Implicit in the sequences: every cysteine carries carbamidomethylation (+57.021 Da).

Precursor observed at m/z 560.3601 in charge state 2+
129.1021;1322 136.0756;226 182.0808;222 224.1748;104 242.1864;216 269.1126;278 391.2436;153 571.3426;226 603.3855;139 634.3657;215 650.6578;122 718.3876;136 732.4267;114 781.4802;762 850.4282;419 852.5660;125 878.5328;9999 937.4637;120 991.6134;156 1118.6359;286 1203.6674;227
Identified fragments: 571.3426 [y(5)], 781.4802 [y(7) +PL], 391.2436 [y(7)^2], 878.5328 [y(8) +P], 991.6134 [y(9) +L], 242.1864 [b(2) +KL], 129.1021 [y(1)-H2O], 224.1748 [b(2)-H2O], 603.3855 [int PPLPVV]
Candidate: KLPPLPVVEK - probable
Elemental formula: C54H94N12O13
Calculated monoisotopic mass: 1118.7063 Da
Bonds covered: 4 of 9
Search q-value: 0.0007
From protein: Double-stranded RNA-binding protein Staufen homolog 2 (STAU2, Q9NUL3)
Location: 274-283
Taxon: Homo sapiens

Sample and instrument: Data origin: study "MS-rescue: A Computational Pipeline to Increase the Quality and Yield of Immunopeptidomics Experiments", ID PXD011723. The sample analysed here came from Homo sapiens. Sample conditions: strain: Jurkat; material: cells; health: T-cell acute lymphoblastic leukemia; treatment: lysis with sodium deoxycholate; dose: 0.25% (w/v); extract: HLA class I immunoprecipitation (W6/32); fraction: pooled odd fractions. Which protease was used? None; the peptides were measured undigested. For these measurements the instrument was Orbitrap Fusion Lumos.